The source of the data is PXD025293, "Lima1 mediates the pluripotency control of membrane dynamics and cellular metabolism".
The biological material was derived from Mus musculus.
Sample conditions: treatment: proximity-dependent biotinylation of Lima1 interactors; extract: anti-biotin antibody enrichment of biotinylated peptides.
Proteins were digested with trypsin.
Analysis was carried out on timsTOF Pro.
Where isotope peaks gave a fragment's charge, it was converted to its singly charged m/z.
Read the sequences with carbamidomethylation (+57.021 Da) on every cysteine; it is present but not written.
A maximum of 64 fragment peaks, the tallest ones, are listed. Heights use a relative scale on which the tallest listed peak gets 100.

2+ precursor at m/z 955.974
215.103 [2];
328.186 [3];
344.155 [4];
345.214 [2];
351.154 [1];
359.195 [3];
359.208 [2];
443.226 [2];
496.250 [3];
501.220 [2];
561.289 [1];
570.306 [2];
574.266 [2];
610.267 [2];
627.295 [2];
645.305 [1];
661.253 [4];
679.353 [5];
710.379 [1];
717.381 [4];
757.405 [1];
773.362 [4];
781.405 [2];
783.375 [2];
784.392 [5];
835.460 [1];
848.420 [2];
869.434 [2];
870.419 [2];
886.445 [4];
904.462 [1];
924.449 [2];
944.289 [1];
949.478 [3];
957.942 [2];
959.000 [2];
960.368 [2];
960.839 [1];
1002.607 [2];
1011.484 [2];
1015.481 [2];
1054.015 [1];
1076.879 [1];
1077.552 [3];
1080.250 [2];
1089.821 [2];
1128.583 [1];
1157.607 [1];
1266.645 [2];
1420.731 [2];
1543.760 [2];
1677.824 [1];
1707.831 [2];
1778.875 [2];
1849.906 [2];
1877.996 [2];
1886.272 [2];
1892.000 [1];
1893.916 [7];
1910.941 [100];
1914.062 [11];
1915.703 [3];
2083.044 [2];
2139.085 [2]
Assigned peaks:
1910.941,precursor
784.392,y13^2+
344.155,b3
886.445,b8
773.362,b7
359.195,y3
496.250,y4
783.375,y6
848.420,y14^2+
627.295,b6-H2O
443.226,b4
1015.481,b9
869.434,b8-NH3
574.266,b5
1266.645,y10
645.305,b6
561.289,y9-NH3^2+
1128.583,b10
1677.824,y14-H2O
Match: TNQVMAQIELWTHPDK [99%]
Formula: C84H131N23O26S; Share of listed intensity explained: 58%; Backbone bonds with an ion: 11 of 15; Specificity: one end was not made by the enzyme